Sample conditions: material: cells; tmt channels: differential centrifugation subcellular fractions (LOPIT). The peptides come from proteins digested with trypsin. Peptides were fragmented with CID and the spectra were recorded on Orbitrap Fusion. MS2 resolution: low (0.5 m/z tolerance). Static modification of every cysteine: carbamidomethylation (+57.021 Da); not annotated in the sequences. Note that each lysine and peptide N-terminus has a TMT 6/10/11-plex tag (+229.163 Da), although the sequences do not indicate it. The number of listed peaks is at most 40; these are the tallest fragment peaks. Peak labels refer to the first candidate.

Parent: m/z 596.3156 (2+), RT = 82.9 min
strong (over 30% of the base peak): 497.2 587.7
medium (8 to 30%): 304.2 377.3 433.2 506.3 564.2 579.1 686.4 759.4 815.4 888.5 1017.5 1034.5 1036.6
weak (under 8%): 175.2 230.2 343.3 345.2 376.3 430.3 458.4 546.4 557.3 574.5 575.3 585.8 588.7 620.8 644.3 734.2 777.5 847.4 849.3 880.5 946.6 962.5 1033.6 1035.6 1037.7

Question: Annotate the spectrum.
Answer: y1 +R 175.2 | y3 +MA 377.3 | y4 +E 506.3 | y7 +IVE 847.4 | b1 +D 345.2 | b2 +I 458.4 | b3 +V 557.3 | b4 +E 686.4 | b5 +E 815.4 | b6 +M 946.6 | b7 +A 1017.5 | a2 430.3 | parent-H2O^2 587.7

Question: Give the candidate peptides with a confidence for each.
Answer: DIVEEMAR [high]

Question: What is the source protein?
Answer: Dynein heavy chain 6 (PAPYR_5075, A0ABQ8UIG7), residues 1551 to 1558.